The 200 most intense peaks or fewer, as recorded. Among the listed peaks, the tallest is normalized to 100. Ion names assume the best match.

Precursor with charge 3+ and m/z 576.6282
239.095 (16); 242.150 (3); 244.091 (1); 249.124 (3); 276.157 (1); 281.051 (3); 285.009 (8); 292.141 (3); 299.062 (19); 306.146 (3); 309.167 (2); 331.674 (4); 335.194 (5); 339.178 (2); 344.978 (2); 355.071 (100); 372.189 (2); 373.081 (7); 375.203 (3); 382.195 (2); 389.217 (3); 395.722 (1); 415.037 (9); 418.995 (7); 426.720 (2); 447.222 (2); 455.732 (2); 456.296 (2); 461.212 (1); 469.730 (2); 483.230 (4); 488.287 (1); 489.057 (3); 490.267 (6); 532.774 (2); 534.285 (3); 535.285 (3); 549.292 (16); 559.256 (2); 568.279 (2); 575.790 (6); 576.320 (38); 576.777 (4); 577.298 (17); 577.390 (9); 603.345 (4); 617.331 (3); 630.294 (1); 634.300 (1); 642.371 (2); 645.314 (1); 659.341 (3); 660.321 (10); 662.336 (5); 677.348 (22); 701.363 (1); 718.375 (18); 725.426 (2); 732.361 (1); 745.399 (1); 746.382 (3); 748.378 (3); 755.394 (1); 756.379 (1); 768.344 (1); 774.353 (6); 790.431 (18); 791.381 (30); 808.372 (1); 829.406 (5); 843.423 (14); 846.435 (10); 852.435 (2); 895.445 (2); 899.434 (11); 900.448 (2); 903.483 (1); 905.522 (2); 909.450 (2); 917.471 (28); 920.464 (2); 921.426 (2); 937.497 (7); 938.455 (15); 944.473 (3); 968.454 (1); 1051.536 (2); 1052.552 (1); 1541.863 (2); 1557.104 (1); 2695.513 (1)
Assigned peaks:
335.194 y3+
549.292 y5+
677.348 y6+
339.178 y6++
790.431 y7+
395.722 y7++
937.497 y8+
309.167 b2+
534.285 b4+
662.336 b5+
331.674 b5++
791.381 b6+
938.455 b7+
469.730 b7++
1051.536 b8+
659.341 y6-H2O+
660.321 y6-NH3+
920.464 y8-NH3+
701.363 y12-H2O++
292.141 b2-NH3+
645.314 b5-NH3+
774.353 b6-NH3+
921.426 b7-NH3+
461.212 b7-NH3++
389.217 int FLQ
488.287 int FLQV
630.294 int PQQEF
Sequences that fit:
1. K[Carbamyl]HPQQEFLQVDTSK | 80%
2. [Carbamyl]-KHPQQEFLQVDTSK | 10%
Too few site-determining ions to place the modification firmly.
Protein match: ATP-dependent Clp protease ATP-binding subunit ClpX (clpX, A0A7H8UL20); Position in protein: 229-242; Protein's organism: Enterobacter cloacae; Measured neutral mass: 1726.863 Da

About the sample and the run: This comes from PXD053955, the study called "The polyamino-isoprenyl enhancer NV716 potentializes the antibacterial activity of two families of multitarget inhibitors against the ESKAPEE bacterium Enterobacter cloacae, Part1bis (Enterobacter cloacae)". The sample under study is from Enterobacter cloacae. Sample conditions: strain: ATCC 23355; material: cell lysate; extract: streptavidin enrichment of click-labelled proteins. The peptides result from digestion with trypsin. Acquisition was done on Q Exactive Plus. The software merged each recognised isotope cluster into one peak at charge 1.